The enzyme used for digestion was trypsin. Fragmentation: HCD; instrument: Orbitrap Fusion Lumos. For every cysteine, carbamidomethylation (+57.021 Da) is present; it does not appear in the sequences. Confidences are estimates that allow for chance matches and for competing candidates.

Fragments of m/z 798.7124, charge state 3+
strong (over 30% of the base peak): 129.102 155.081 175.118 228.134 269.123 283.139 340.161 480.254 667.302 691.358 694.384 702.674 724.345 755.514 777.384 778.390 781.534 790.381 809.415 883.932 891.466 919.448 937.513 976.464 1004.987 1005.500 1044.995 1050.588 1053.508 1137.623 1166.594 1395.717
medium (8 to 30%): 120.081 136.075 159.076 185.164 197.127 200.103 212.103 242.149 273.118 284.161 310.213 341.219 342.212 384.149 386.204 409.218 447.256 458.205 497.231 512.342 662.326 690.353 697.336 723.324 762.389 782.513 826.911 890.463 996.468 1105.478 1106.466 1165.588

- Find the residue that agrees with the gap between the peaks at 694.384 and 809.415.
  It works out to 115.031, which fits aspartate (D) (residue mass 115.027).

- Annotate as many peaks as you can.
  [(136.08, "Y immonium"), (175.12, "y1+"), (269.12, "internal-NPG"), (340.16, "internal-PGNA"), (409.22, "y3+"), (480.25, "y4+"), (694.38, "y6+"), (702.67, "y19+++"), (762.39, "y13++"), (809.42, "y7+"), (826.91, "y14++"), (883.93, "y15++"), (919.45, "y16++"), (937.51, "y8+"), (976.46, "y17++"), (996.47, "y18-NH3++"), (1004.99, "y18++"), (1045.00, "y19-NH3++"), (1050.59, "y9+"), (1053.51, "y19++"), (1137.62, "y10+")]

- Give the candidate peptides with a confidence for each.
  SSNPGNANEEEQSLKDTLAAYR
Assignment confidence: 99%
Could also be: none